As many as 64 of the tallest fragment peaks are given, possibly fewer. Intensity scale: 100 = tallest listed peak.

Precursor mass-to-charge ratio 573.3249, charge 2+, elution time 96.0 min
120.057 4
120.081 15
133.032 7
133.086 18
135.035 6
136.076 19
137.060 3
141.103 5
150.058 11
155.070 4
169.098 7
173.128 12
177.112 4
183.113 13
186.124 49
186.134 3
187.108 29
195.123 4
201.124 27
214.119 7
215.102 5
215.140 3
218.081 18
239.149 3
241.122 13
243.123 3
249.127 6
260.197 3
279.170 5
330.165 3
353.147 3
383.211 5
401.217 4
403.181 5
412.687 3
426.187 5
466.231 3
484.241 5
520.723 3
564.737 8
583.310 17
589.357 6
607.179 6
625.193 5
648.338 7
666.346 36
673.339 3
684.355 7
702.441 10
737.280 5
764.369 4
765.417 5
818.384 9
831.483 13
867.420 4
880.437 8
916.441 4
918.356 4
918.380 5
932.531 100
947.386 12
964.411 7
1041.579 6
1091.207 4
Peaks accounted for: y2 at 260.197, y5 at 589.357, y6 at 702.441, y7 at 831.483, y8 at 932.531, b2 at 214.119, a2 at 186.124, int VTE at 330.165
Best candidate: NVTELTDLLK (0.99)
Share of listed intensity explained: 30%
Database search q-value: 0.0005
Protein's organism: Homo sapiens
Stretches of unproven order: N1-V2, T6-L8, L9-K10

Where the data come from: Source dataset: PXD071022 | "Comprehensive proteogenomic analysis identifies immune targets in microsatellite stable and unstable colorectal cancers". Biological source: Homo sapiens. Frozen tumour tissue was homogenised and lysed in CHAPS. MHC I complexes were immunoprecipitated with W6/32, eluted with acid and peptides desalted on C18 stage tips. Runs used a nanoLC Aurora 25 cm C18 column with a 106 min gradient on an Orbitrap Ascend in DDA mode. Conditions of this sample: material: primary tumor tissue (colon); clinical group: colorectal adenocarcinoma; extract: HLA class I peptides (W6/32 immunoprecipitation). A protease was not used on the sample before the peptides were measured. MS instrument: Orbitrap Ascend.